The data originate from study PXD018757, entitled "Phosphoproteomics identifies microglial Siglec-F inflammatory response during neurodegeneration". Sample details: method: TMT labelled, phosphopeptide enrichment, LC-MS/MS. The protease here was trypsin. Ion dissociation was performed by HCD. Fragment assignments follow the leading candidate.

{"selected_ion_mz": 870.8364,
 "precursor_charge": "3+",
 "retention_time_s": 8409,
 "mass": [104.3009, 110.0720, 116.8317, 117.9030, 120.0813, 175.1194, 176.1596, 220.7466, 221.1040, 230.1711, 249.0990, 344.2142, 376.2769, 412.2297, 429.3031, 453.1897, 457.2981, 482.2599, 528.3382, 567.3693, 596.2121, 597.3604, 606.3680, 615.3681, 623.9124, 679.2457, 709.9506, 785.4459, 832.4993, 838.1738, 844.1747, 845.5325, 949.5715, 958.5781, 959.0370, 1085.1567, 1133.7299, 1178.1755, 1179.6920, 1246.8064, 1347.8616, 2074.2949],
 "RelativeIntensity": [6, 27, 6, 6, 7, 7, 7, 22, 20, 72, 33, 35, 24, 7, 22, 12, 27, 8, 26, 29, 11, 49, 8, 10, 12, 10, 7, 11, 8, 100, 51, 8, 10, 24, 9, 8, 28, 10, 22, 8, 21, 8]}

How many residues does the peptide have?
The peptide has 18 residues.

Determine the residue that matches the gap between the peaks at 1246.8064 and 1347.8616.
Gap of 101.0552 observed, consistent with residue mass 101.0477 for threonine (T).

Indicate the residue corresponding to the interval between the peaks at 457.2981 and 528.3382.
They sit 71.0401 apart, and that matches alanine (A) (residue mass 71.0371).

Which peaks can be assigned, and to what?
376.2769,y1 +K(tmt)
606.3680,y3 +TE
1133.7299,y6 +GLK(tmt)
567.3693,y6++
1246.8064,y7 +L
623.9124,y7++
1347.8616,y8 +T
709.9506,y9++ +A
845.5325,y12++ +GTL
958.5781,y14++ +PE
344.2142,b1 +(tmt)-N
457.2981,b2 +L
528.3382,b3 +A
949.5715,y14-H2O++
1085.1567,y17-H3PO4++
597.3604,b4-H3PO4
429.3031,a2
838.1738,precursor-H3PO4+++
230.1711,intact tag

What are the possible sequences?
(tmt)-NLAS(ph)PEGTLATLGLK(tmt)TEK(tmt), probability 0.98

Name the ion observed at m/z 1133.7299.
m/z 1133.7299 is assigned as y6, that is, the last 6 residues (GLKTEK), charge 1+.